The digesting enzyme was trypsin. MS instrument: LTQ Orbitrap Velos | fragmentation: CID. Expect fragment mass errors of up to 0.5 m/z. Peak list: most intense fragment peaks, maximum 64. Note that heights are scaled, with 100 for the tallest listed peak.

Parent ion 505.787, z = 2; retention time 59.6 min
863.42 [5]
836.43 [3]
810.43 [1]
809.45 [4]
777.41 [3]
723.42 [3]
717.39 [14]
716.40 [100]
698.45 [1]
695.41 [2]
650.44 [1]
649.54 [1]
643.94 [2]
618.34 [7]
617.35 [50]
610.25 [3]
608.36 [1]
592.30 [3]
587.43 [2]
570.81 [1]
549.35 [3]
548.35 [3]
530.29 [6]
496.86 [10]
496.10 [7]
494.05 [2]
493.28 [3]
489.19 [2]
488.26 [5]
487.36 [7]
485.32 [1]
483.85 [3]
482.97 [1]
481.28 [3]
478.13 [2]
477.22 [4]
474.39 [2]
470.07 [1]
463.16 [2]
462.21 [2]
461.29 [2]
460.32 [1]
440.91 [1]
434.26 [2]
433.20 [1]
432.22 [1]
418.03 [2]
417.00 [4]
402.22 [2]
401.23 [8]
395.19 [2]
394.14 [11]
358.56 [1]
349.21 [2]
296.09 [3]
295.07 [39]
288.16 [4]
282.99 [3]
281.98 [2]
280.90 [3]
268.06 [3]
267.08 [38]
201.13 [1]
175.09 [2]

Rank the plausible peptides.
FFVSEIIR (confident)

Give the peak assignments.
288.16 -> y2 | 401.23 -> y3 | 530.29 -> y4 | 617.35 -> y5 | 716.40 -> y6 | 863.42 -> y7 | 295.07 -> b2 | 394.14 -> b3 | 481.28 -> b4 | 610.25 -> b5 | 723.42 -> b6 | 836.43 -> b7 | 592.30 -> b5-H2O | 267.08 -> a2 | 496.86 -> prec-H2O 2+ | 395.19 -> b3 iso1 | 402.22 -> y3 iso1 | 618.34 -> y5 iso1 | 717.39 -> y6 iso1

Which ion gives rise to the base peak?
Identity of m/z 716.40: y6 - the last 6 residues (VSEIIR), charge 1+.

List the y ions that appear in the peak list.
y2, y3, y4, y5, y6 and y7.